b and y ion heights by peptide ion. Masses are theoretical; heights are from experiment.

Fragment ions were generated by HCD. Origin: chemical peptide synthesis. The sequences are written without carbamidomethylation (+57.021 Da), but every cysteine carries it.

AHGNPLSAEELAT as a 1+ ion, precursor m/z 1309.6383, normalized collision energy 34
m=209.103 h=52 b2; m=266.125 h=25 b3; m=380.168 h=100 b4; m=477.220 h=22 b5; m=590.305 h=37 b6; m=677.337 h=25 b7; m=748.374 h=26 b8; m=877.416 h=29 b9
m=930.478 h=8 y9; m=1006.459 h=45 b10; m=1101.542 h=5 y11; m=1119.543 h=29 b11; m=1190.580 h=16 b12; m=1238.601 h=3 y12

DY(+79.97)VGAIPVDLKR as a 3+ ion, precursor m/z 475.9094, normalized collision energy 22
m=175.119 h=2 y1; m=208.653 h=3 y3 2+; m=266.166 h=1 y4 2+; m=303.214 h=1 y2; m=359.064 h=49 b2; m=364.227 h=100 y6 2+; m=416.298 h=3 y3; m=420.769 h=10 y7 2+
m=456.287 h=3 y8 2+; m=458.132 h=15 b3; m=484.798 h=64 y9 2+; m=515.154 h=4 b4; m=531.325 h=18 y4; m=534.332 h=44 y10 2+; m=586.191 h=35 b5; m=630.393 h=11 y5
m=655.847 h=3 y11 2+; m=699.275 h=19 b6; m=727.446 h=57 y6; m=796.328 h=1 b7

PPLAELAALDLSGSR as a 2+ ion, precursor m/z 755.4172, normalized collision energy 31
m=175.119 h=22 y1; m=195.113 h=11 b2; m=308.197 h=28 b3; m=319.172 h=5 y3; m=379.234 h=36 b4; m=406.204 h=9 y4; m=508.277 h=37 b5; m=519.289 h=70 y5
m=621.361 h=21 b6; m=634.315 h=27 y6; m=692.398 h=16 b7; m=706.891 h=29 y14 2+; m=747.400 h=31 y7; m=763.435 h=12 b8; m=818.437 h=62 y8; m=876.519 h=3 b9
m=889.474 h=100 y9; m=991.546 h=21 b10; m=1002.558 h=56 y10; m=1131.600 h=46 y11; m=1202.638 h=73 y12; m=1315.722 h=37 y13; m=1412.774 h=37 y14

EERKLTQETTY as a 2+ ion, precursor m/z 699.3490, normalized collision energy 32
m=182.081 h=54 y1; m=259.092 h=7 b2; m=283.129 h=100 y2; m=384.177 h=10 y3; m=415.194 h=16 b3; m=507.764 h=28 b8 2+; m=543.289 h=22 b4; m=558.288 h=55 b9 2+
m=608.812 h=38 b10 2+; m=656.373 h=42 b5; m=757.420 h=31 b6; m=885.479 h=49 b7; m=1014.521 h=96 b8; m=1115.569 h=29 b9

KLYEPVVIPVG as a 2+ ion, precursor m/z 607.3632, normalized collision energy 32
m=175.108 h=6 y2; m=242.186 h=2 b2; m=272.160 h=100 y3; m=365.710 h=1 b6 2+; m=385.245 h=5 y4; m=405.250 h=3 b3; m=415.245 h=3 b7 2+; m=534.292 h=9 b4
m=631.345 h=2 b5; m=730.413 h=16 b6; m=829.482 h=48 b7; m=942.566 h=57 b8

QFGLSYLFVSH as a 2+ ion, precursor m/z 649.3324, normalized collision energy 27
m=156.077 h=46 y1; m=243.109 h=70 y2; m=276.134 h=27 b2; m=333.156 h=16 b3; m=342.177 h=31 y3; m=426.716 h=1 y7 2+; m=446.240 h=6 b4; m=483.258 h=2 y8 2+
m=489.246 h=52 y4; m=533.272 h=2 b5; m=585.303 h=2 y10 2+; m=602.330 h=47 y5; m=765.393 h=47 y6; m=852.425 h=100 y7; m=965.509 h=9 y8; m=1022.531 h=61 y9
m=1169.599 h=8 y10

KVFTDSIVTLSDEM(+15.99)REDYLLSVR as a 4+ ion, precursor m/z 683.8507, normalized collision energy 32
m=175.119 h=24 y1; m=228.171 h=3 b2; m=237.655 h=2 y4 2+; m=274.187 h=4 y2; m=361.219 h=19 y3; m=375.239 h=4 b3; m=396.219 h=2 b7 2+; m=445.753 h=3 b8 2+
m=474.303 h=26 y4; m=476.287 h=2 b4; m=496.277 h=12 b9 2+; m=575.814 h=5 y9 2+; m=581.286 h=1 y14 3+; m=587.388 h=9 y5; m=591.314 h=12 b5; m=649.332 h=9 y10 2+
m=678.346 h=43 b6; m=713.853 h=16 y11 2+; m=750.451 h=14 y6; m=771.367 h=28 y12 2+; m=791.430 h=65 b7; m=814.883 h=100 y13 2+; m=865.478 h=3 y7; m=871.425 h=35 y14 2+
m=921.949 h=57 y15 2+; m=971.483 h=15 y16 2+; m=991.546 h=9 b9; m=991.972 h=5 b17 2+